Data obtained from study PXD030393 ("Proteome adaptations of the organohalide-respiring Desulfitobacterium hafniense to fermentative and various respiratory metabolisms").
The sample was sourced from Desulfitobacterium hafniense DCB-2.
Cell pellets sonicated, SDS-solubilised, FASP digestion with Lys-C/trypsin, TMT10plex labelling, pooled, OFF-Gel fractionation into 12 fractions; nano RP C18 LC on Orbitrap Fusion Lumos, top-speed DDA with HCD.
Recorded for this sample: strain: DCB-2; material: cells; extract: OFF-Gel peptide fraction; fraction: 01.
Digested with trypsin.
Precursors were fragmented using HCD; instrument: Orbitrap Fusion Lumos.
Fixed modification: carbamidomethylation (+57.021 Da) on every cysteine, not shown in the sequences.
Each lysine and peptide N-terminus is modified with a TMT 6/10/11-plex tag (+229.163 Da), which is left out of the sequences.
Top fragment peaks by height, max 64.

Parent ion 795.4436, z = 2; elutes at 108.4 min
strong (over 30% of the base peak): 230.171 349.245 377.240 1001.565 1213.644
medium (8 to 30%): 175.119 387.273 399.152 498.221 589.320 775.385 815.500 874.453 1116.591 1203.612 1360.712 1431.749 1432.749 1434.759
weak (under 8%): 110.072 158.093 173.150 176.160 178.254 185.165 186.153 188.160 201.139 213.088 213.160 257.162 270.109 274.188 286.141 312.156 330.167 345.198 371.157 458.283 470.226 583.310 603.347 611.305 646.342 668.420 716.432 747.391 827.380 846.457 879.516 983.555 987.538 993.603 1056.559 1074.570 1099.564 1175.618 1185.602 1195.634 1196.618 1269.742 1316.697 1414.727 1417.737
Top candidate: FPDGEVLSEIVR
Confidence: confident
Modifications: only the fixed ones
Formula: C69[13C]4H117N16[15N]O22
Error: +4.0 ppm
Share of listed intensity explained: 80%
Source protein: Metal dependent phosphohydrolase (Dhaf_4392, B8FVJ5)
Location: 103-114
Species: Desulfitobacterium hafniense
Matched peaks: 158.09 -> y1-NH3, 175.12 -> y1, 185.17 -> internal-VL-CO, 213.09 -> internal-PD, 213.16 -> internal-VL, 230.17 -> tag ion, 257.16 -> y2-NH3, 270.11 -> internal-PDG, 274.19 -> y2, 286.14 -> internal-GEV, 312.16 -> internal-LSE-H2O, 330.17 -> internal-LSE, 349.25 -> a1, 377.24 -> b1, 387.27 -> y3, 399.15 -> internal-PDGE, 498.22 -> internal-PDGEV, 589.32 -> b3, 603.35 -> y5, 611.31 -> internal-PDGEVL, 646.34 -> b4, 716.43 -> y6, 747.39 -> a5, 775.39 -> b5, 815.50 -> y7, 846.46 -> a6, 874.45 -> b6, 983.56 -> y9-H2O, 987.54 -> b7, 1001.57 -> y9, 1056.56 -> b8-H2O, 1074.57 -> b8, 1099.56 -> y10-NH3, 1116.59 -> y10, 1175.62 -> a9, 1185.60 -> b9-H2O, 1195.63 -> y11-H2O, 1196.62 -> y11-NH3, 1203.61 -> b9, 1213.64 -> y11, 1316.70 -> b10